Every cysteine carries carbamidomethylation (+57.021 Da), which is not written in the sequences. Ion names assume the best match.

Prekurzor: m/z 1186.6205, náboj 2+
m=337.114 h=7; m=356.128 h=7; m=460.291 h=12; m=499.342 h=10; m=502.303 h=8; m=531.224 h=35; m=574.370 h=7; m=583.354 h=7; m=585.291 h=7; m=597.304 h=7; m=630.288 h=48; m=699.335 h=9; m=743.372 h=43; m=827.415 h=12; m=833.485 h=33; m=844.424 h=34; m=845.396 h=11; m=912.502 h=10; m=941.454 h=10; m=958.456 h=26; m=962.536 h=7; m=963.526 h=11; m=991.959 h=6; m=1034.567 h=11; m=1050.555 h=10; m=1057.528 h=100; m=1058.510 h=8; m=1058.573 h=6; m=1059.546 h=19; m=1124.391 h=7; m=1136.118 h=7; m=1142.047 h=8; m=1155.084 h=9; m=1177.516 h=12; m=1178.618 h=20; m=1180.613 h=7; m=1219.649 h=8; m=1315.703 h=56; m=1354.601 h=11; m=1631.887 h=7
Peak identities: 460.291 (y4); 833.485 (y7); 962.536 (y8); 1315.703 (y12); 531.224 (b4); 630.288 (b5); 743.372 (b6); 844.424 (b7); 958.456 (b8); 1057.528 (b9); 912.502 (y17-H2O 2+); 941.454 (b8-NH3)
Leading candidate: ICQEVITNVPNAAEPYLTIAR
Estimated confidence: fairly confident, 90%
Other possibilities: -
PTMs: only the fixed ones; Monoisotopic mass: 2371.2206 Da; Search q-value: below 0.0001

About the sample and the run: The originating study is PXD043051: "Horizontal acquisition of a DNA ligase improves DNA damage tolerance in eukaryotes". In terms of species, the sample is from Adineta vaga. Experimental condition: material: whole animal soluble protein extract. The protease used was trypsin. Data acquired on timsTOF Pro.